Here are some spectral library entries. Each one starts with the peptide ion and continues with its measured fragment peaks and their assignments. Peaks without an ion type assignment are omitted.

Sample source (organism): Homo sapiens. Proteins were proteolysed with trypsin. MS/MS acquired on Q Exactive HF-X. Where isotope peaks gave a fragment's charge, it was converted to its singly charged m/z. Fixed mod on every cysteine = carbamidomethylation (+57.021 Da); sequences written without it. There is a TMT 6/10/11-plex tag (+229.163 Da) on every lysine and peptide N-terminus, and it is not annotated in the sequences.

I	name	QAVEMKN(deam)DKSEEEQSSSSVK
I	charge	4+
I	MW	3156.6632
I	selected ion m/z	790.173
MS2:
230.170, 7 tag ion
358.229, 1 b1
376.276, 3 y1
562.376, 2 y3
649.409, 2 y4
736.441, 2 y5
823.473, 3 y6
1145.675, 1 b6
1260.703, 10 b7
1375.731, 5 b8
1782.950, 3 y12
1897.975, 6 y13
1949.060, 2 b11
2013.001, 1 y14
2078.098, 2 b12
2179.153, 2 a13
2207.149, 4 b13
2307.213, 2 a14
2335.205, 4 b14
2422.237, 2 b15
2491.262, 1 b16-H2O
2800.446, 2 y19
3157.675, 100 precursor
END
Confidence: 0.99

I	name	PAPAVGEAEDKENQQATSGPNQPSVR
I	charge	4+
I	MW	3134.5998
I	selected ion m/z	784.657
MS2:
102.055, 21 imm E
175.119, 32 y1
187.071, 22 internal GE
230.170, 42 tag ion
398.260, 45 b2
441.245, 13 y4-NH3
458.272, 72 y4
566.350, 100 b4
586.331, 11 y5
602.338, 11 internal EDK
665.419, 72 b5
722.440, 58 b6
797.426, 71 y7
851.483, 45 b7
854.448, 68 y8
922.521, 15 b8
941.480, 69 y9
1042.527, 67 y10
1113.566, 45 y11
1166.590, 15 b10
1241.623, 11 y12
1523.849, 46 b11
1624.896, 13 a12
1652.893, 48 b12
1766.933, 52 b13
1867.001, 16 a14
1894.990, 66 b14
2006.029, 14 b15-NH3
2023.049, 34 b15
2094.088, 24 b16
END
Confidence: 0.99